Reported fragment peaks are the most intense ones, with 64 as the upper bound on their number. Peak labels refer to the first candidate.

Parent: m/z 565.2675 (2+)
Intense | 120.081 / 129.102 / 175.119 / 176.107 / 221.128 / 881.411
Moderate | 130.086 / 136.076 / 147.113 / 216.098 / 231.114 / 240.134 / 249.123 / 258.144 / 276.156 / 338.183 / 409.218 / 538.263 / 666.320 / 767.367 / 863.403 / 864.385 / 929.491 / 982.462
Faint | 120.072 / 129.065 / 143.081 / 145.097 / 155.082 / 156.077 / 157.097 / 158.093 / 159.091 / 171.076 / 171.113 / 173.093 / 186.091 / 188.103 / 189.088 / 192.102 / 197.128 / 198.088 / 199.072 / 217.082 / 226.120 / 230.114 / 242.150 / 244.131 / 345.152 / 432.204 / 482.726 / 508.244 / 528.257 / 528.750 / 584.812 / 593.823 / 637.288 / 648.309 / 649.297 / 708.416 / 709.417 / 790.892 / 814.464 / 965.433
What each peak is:
- immonium F, 120.08
- y7, 881.41
- a2, 221.13
- y1, 175.12
- y6, 767.37
- y5, 666.32
- y3, 409.22
- y4, 538.26
- immonium Y, 136.08
- y7-NH3, 864.39
- y8, 982.46
- b2, 249.12
- int. TN, 216.10
- b2-H2O, 231.11
- y2, 338.18
- y7-H2O, 863.40
- y8-NH3, 965.43
- y7-H2O²⁺, 432.20
- b3-H2O, 345.15
- int. TQ, 230.11
- int. TN-H2O, 198.09
- int. TN-CO, 188.10
- y5-NH3, 649.30
- y8-H2O²⁺, 482.73
- y1-NH3, 158.09
- y5-H2O, 648.31
Best hit: FTNTQEAYR
Match confidence: very strong
Mods: none | Chemical formula: C49H72N14O17 | Theoretical neutral mass: 1128.5200 Da | Precursor error: +0.4 ppm | Explained intensity: 59% | Bonds covered: 8 of 8 | Protein: Proline dehydrogenase 1, mitochondrial (Prodh, Q9WU79) | Residues: 54-62 | Protein's organism: Mus musculus

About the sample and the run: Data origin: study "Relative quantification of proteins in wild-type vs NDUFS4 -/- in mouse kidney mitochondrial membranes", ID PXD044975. The specimen is from Mus musculus. Recorded for this sample: material: kidney mitochondrial membranes; genotype: wild type; health: healthy; time: age 4-5 weeks. Peptides were generated by digestion with trypsin. Acquisition: HCD on Q Exactive HF.